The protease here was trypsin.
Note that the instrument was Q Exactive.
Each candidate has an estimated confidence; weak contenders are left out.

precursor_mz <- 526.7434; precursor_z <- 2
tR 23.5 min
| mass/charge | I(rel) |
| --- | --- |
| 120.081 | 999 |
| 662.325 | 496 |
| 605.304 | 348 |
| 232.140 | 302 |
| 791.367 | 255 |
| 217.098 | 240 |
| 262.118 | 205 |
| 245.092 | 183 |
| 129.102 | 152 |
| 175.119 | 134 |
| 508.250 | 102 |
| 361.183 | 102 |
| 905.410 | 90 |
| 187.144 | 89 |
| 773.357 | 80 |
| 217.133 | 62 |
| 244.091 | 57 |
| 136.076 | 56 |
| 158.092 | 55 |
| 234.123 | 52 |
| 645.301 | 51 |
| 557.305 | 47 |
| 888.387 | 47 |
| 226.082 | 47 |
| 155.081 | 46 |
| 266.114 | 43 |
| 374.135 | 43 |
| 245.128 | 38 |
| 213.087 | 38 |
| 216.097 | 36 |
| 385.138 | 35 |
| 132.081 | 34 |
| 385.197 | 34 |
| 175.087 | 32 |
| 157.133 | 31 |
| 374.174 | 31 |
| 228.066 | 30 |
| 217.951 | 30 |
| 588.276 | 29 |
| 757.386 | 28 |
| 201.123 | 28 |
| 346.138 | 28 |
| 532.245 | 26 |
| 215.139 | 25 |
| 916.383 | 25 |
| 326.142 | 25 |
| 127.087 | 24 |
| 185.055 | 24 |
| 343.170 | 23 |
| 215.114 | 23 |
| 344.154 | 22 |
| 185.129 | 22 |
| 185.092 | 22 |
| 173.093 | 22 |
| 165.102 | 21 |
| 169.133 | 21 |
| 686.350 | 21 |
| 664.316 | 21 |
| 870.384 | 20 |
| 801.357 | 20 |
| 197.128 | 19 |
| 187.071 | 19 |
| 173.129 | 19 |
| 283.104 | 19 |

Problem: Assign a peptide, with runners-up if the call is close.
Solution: FNEGPFEGR 99%

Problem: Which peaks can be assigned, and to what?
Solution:
imm. F: 120.08
int GP-CO: 127.09
int GP: 155.08
y1-NH3+: 158.09
y1+: 175.12
int EG: 187.07
y2-NH3+: 215.11
int NE-CO: 216.10
int PF-CO: 217.13
int NE-H2O: 226.08
y2+: 232.14
a2+: 234.12
int NE: 244.09
b2-NH3+: 245.09
int PF: 245.13
b2+: 262.12
y3-H2O+: 343.17
y3-NH3+: 344.15
y3+: 361.18
b3-NH3+: 374.14
int PFE: 374.17
y4+: 508.25
y5-NH3+: 588.28
y5+: 605.30
y6-NH3+: 645.30
y6+: 662.33
y7-H2O+: 773.36
y7+: 791.37
y8-NH3+: 888.39
y8+: 905.41

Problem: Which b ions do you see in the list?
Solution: b2.